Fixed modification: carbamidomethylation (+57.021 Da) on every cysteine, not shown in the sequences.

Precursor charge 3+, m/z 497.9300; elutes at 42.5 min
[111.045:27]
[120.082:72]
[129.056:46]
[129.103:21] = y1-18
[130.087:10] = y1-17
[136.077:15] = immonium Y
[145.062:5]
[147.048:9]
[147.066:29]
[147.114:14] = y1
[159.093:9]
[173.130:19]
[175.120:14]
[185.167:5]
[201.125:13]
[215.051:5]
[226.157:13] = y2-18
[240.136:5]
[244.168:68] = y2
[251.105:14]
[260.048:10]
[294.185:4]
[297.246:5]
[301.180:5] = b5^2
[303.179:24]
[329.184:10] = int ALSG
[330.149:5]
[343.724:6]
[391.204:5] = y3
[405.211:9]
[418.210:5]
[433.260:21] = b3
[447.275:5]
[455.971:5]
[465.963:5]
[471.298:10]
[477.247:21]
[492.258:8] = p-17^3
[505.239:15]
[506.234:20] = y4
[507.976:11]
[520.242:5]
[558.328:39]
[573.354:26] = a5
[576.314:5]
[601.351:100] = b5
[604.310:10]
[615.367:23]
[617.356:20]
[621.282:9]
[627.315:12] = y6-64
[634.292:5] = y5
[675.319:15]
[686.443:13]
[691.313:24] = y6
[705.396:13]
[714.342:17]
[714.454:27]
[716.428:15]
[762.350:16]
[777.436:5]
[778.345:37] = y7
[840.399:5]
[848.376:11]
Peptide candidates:
1. YRLPALSGQDM[Oxidation]PK: 0.99
Formula: C65H106N18O20S
Theoretical neutral mass: 1490.7551 Da
Precursor error: +8.7 ppm
Matched intensity: 39%
From protein: MAP7 domain-containing protein 2 (MAP7D2, Q96T17)
Location: 319-331
Organism: Homo sapiens
Order not fixed by the main ion series: Y1-L3, P4-A5

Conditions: This one is from Homo sapiens. Protease for the digest: trypsin. Tandem mass spectra were obtained by HCD.